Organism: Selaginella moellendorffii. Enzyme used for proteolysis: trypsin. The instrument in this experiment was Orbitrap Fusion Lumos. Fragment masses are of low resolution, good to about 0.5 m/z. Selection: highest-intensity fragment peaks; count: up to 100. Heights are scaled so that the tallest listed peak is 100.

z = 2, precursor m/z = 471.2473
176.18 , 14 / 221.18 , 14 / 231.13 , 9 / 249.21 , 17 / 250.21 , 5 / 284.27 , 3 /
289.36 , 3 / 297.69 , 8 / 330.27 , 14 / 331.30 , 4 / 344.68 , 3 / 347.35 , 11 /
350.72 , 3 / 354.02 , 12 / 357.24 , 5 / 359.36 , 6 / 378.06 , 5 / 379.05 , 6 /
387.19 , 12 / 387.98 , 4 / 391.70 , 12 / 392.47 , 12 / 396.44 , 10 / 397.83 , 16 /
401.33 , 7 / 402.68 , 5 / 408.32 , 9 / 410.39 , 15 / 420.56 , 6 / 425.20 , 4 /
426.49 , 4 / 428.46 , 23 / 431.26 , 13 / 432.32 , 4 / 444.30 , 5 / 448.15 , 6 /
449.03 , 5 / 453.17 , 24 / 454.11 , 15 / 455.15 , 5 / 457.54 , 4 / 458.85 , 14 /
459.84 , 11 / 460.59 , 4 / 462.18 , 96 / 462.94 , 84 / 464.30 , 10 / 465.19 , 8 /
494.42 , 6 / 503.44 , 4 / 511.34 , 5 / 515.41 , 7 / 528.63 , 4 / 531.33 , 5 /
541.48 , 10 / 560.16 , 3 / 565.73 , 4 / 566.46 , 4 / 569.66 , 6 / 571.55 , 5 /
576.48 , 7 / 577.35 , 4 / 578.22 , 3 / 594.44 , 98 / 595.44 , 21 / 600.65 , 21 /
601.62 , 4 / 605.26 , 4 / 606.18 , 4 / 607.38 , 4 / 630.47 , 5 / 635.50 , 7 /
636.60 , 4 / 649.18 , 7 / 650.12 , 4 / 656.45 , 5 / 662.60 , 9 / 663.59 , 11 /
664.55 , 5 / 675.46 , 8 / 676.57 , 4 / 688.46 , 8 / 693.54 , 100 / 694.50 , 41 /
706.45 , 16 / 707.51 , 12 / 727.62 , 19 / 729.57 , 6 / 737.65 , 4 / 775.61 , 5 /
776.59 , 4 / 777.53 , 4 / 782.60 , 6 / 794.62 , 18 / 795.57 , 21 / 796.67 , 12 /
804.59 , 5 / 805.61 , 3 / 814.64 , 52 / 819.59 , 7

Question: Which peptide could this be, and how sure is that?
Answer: FTVYFHK (99%)

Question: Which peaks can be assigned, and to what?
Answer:
284.27 y2 +HK
431.26 y3 +F
594.44 y4 +Y
693.54 y5 +V
347.35 y5++
794.62 y6 +T
397.83 y6++
249.21 b2 +FT
511.34 b4 +VY
795.57 b6 +FH
330.27 b3-H2O
221.18 a2
462.18 precursor-H2O++
432.32 y3 isotope
595.44 y4 isotope
694.50 y5 isotope
796.67 b6 isotope

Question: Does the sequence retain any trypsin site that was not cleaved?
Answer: There are none.

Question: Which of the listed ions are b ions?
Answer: b2, b4 and b6.

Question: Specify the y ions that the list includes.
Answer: y2, y3, y4, y5 and y6.